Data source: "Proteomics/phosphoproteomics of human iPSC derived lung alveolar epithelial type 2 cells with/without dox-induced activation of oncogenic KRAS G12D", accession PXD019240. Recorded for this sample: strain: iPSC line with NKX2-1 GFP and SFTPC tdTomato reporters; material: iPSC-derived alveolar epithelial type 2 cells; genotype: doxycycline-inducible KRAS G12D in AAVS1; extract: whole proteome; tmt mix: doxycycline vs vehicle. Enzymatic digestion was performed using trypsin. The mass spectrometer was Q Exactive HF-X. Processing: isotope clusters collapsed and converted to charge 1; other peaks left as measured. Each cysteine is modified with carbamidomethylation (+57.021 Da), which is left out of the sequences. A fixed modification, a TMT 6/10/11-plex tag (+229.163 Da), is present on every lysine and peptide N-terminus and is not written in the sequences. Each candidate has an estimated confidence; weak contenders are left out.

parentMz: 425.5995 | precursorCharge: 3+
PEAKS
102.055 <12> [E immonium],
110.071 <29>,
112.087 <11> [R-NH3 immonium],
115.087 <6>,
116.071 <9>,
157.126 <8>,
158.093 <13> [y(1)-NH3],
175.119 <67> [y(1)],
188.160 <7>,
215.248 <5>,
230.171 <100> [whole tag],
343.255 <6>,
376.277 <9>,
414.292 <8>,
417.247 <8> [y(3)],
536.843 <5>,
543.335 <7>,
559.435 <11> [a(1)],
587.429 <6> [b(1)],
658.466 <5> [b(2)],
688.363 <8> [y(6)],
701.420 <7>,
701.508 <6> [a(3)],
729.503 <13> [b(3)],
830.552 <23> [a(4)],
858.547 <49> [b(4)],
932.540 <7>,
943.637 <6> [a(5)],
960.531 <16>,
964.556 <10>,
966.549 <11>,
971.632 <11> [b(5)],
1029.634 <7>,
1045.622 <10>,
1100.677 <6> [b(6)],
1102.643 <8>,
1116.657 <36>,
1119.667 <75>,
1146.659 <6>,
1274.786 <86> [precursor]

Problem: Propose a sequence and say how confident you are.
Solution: KAAELER
Estimated confidence: 98%